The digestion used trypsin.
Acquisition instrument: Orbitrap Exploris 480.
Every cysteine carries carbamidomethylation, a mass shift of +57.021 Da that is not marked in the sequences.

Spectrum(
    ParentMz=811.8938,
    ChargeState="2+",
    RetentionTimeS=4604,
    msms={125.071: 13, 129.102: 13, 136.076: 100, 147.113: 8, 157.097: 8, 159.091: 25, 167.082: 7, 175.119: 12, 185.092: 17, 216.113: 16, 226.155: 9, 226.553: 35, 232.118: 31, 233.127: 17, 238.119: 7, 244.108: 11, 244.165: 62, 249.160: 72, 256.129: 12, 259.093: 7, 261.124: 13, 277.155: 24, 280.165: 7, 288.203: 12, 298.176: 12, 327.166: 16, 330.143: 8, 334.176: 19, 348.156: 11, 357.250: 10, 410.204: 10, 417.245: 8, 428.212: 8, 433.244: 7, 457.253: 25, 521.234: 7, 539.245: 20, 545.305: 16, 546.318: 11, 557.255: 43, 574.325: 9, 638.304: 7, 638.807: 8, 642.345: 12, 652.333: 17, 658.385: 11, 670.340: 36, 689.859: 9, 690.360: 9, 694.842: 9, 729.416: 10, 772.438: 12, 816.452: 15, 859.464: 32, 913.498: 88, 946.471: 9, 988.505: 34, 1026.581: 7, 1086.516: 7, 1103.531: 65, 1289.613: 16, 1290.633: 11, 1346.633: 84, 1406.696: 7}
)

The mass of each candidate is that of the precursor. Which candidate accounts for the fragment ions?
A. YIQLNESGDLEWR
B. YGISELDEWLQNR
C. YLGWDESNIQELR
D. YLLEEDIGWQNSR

Best fit: C

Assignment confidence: high
Annotated peaks: imm Y (136.076) | imm W (159.091) | y(1) (175.119) | int GW-28 (216.113) | int GW (244.108) | a(2) (249.160) | b(2) (277.155) | y(2) (288.203) | b(3) (334.176) | y(3) (417.245) | y(4) (545.305) | y(5) (658.385) | y(6) (772.438) | y(7) (859.464) | y(8) (988.505) | y(9) (1103.531) | y(10) (1289.613) | y(11) (1346.633)
Likely interfering peptide: YPSLLGM[Oxidation]NKDGTLIPSAATEIPK (3+), giving y(1) (147.113) | y(2) (244.165) | b(2) (261.124) | b(3) (348.156) | y(3) (357.250) | b(5) (574.325) | y(7) (729.416) | y(9) (913.498) | y(10) (1026.581) | b(13) (1406.696)